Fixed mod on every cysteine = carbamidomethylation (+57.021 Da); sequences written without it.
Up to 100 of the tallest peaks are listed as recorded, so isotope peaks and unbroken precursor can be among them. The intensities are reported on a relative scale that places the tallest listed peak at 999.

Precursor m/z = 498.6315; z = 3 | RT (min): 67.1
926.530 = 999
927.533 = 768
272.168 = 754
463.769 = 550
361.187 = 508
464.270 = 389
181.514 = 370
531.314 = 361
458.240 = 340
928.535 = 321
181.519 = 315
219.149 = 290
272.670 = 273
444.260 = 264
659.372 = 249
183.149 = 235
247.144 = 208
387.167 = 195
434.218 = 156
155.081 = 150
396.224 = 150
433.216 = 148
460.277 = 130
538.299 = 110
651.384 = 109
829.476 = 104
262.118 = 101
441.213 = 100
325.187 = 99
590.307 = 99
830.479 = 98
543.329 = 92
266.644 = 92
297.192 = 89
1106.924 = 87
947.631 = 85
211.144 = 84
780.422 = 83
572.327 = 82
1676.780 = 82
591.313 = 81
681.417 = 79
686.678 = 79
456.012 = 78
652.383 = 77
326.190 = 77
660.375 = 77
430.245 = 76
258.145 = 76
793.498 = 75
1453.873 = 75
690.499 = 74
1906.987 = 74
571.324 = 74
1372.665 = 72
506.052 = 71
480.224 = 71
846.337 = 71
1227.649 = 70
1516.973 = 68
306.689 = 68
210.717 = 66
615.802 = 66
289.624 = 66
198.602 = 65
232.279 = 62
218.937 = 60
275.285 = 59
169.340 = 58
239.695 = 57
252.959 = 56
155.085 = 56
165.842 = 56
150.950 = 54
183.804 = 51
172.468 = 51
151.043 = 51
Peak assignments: 659.37: y7, 829.48: y9 +LG, 926.53: y10 +P, 463.77: y10++, 464.27: y10++ iso1, 660.38: y7 iso1, 830.48: y9 iso1, 927.53: y10 iso1, 928.54: y10 iso2
Ranked matches:
1. QLLAAAPLGTAAALGR (confidence 40%)
2. LPLGNALLLGVGGSGR (confidence 10%)
3. another sequence or form (confidence 50%)
More than one peptide fits the precursor and some of the fragments.
Precursor neutral mass: 1492.873 Da
Further peaks fit a co-eluting peptide: VFNPIPGLQAAIEK, charge 3, m/z 499.62; its peaks: 247.14: b2, 361.19: b3, 458.24: b4, 460.28: y4, 531.31: y5, 571.32: b5

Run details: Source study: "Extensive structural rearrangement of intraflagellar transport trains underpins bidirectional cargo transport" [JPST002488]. Species of origin: Chlamydomonas reinhardtii. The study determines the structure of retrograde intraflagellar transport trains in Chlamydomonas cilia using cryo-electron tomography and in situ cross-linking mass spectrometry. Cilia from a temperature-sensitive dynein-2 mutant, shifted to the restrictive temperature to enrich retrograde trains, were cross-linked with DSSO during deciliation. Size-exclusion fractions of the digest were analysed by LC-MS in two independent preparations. The enzyme used for digestion was trypsin. The data come from Orbitrap Eclipse.